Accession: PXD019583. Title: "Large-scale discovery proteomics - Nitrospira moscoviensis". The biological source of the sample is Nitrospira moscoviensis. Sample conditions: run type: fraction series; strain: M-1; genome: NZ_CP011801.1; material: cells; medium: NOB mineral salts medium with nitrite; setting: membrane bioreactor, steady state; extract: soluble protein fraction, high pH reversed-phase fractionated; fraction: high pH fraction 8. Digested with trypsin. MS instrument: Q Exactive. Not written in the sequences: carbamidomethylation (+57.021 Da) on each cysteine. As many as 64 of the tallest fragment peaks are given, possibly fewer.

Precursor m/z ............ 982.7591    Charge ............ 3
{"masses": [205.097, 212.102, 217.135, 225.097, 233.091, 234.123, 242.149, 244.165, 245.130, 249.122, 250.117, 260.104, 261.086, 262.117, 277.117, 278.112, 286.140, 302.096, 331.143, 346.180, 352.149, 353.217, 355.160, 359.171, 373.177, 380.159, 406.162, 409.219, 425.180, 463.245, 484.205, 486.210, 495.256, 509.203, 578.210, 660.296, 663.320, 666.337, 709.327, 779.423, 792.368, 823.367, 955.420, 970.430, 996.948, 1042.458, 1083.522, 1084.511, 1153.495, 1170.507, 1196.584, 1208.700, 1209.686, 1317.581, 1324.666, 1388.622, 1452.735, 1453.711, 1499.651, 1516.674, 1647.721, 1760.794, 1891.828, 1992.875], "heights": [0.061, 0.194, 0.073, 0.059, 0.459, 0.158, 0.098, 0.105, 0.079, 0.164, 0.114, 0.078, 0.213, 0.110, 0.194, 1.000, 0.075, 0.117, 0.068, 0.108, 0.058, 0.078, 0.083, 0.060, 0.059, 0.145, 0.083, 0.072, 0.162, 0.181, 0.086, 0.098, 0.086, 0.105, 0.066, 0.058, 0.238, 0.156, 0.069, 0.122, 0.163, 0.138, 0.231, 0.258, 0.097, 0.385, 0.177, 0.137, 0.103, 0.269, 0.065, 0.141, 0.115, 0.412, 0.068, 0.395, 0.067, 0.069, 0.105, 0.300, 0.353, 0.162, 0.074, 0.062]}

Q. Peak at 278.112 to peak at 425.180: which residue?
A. Here the gap is 147.068, a match for phenylalanine (F) with its residue mass of 147.068.

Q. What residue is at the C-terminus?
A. It is arginine (R).

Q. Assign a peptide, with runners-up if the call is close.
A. YNFEEGDVTMLMQAFQSYEAECKR
Conf.: 99%

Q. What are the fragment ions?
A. 217.135 int(ML-CO) | 234.123 int(NF-CO) | 245.130 int(ML) | 249.122 int(FE-CO) | 250.117 a2 | 260.104 b2-H2O | 261.086 b2-NH3 | 262.117 int(NF) | 277.117 int(FE) | 278.112 b2 | 302.096 int(EGD) | 331.143 int(MQA) | 346.180 int(TML) | 406.162 int(FEE) | 425.180 b3 | 463.245 y3 | 663.320 y5 | 792.368 y6 | 955.420 y7 | 996.948 y16++ | 1042.458 y8 | 1153.495 y9-NH3 | 1170.507 y9 | 1317.581 y10 | 1388.622 y11 | 1499.651 y12-NH3 | 1516.674 y12 | 1647.721 y13 | 1760.794 y14 | 1891.828 y15 | 1992.875 y16

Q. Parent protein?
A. Glycine--tRNA ligase alpha subunit (glyQ, A0A0K2GF60), residues 199 to 222.

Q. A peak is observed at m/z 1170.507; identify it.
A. The signal at m/z 1170.507 is annotated y9: the last 9 residues (QSYEAECKR), charge 1+.